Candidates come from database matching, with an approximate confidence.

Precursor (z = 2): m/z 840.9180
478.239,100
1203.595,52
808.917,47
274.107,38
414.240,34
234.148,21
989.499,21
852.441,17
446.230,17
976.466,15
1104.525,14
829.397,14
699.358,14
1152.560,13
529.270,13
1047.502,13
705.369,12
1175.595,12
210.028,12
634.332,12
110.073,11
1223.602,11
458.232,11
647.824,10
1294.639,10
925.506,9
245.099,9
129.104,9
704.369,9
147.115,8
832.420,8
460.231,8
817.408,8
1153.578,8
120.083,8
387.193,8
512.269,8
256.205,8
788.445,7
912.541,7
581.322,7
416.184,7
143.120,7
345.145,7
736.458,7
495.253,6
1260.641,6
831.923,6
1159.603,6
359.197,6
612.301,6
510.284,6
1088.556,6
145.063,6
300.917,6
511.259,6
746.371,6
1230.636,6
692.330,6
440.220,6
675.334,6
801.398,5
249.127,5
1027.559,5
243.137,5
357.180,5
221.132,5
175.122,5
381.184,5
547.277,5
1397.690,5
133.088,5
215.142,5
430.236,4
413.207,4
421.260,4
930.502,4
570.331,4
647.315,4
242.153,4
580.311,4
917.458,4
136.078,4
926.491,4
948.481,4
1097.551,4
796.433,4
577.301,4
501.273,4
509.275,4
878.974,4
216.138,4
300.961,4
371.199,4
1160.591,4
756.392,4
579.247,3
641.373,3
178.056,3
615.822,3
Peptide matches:
1) SGEIAAYHFAGVPM[+15.9949]SK 99%
Modifications: oxidation on M14; Bond coverage: 14 of 15; Order not shown by the fragments: S1-G2
Fragment matches: 110.07 Imm-H | 120.08 Imm-F | 129.10 y1-18 | 136.08 Imm-Y | 145.06 b2 | 147.12 y1 | 215.14 int. EI-28 | 216.14 y2-18 | 234.15 y2 | 243.14 int. EI | 245.10 int. PM[+15.9949] | 274.11 b3 | 359.20 a4 | 371.20 int. GEIA | 381.18 y3 | 387.19 b4 | 414.24 y4-64 | 430.24 a5 | 440.22 b5-18 | 458.23 b5 | 460.23 y4-18 | 478.24 y4 | 495.25 y9^2+ | 501.27 a6 | 511.26 b6-18 | 529.27 b6 | 570.33 y6-64 | 612.30 y11^2+ | 615.82 y12-64^2+ | 634.33 y6 | 641.37 y7-64 | 647.82 y12^2+ | 692.33 b7 | 704.37 y13^2+ | 705.37 y7 | 788.45 y8-64 | 801.40 a8 | 808.92 prec-64^2+ | 829.40 b8 | 852.44 y8 | 925.51 y9-64 | 976.47 b9 | 989.50 y9 | 1047.50 b10 | 1104.53 b11 | 1152.56 y10 | 1159.60 y11-64 | 1175.60 a12 | 1203.60 b12 | 1223.60 y11 | 1230.64 y12-64 | 1294.64 y12

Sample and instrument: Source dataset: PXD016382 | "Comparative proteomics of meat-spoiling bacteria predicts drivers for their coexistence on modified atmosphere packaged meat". Sample details: material: bacterial cells; medium: meat simulation medium; time: exponential growth phase. Proteins were digested with trypsin. Fragmentation: HCD; instrument: Q Exactive HF-X.